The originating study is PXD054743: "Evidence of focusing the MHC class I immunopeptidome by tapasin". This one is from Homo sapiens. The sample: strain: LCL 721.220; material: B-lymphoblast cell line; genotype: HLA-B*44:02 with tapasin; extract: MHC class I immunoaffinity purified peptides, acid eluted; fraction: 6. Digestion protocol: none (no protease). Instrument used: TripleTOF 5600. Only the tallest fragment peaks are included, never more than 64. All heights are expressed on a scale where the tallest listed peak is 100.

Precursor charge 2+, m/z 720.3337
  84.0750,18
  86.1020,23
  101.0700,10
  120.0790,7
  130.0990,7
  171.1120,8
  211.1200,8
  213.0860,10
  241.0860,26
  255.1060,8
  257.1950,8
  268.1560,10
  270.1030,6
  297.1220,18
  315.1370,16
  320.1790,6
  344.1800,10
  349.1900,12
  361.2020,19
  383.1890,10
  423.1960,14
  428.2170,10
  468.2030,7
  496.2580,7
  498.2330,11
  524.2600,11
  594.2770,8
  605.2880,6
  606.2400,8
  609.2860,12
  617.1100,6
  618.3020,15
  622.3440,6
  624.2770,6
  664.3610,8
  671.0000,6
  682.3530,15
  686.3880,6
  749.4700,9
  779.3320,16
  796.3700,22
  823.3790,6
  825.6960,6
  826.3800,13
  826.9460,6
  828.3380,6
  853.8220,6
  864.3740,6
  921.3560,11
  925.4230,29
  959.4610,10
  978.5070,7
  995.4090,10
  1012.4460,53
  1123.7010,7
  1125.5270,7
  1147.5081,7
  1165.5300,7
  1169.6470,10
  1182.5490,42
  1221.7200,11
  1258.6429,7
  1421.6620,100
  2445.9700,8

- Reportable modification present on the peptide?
  No, none to report.

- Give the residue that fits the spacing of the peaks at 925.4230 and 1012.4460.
  The gap comes to 87.0230. The residue that fits is serine (S), residue mass 87.0320.

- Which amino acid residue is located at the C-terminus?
  Tryptophan, i.e. W.

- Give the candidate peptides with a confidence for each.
    QEGLSENSAYRW (firm)

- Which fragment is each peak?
  * 361.2020 = y2+
* 524.2600 = y3+
* 796.3700 = y6+
* 925.4230 = y7+
* 1012.4460 = y8+
* 1125.5270 = y9+
* 1182.5490 = y10+
* 428.2170 = b4+
* 995.4090 = y8-NH3+
* 1165.5300 = y10-NH3+
* 297.1220 = b3-H2O+
* 828.3380 = b8-NH3+
* 609.2860 = b11-H2O++
* 101.0700 = a1+

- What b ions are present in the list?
  b4.

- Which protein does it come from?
  YY1-associated protein 1 (YY1AP1, Q9H869), residues 735 to 746.

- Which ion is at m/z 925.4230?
  Ion y7+ is the peak at m/z 925.4230: the last 7 residues (ENSAYRW), charge 1+.

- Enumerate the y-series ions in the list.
  y2, y3, y6, y7, y8, y9 and y10.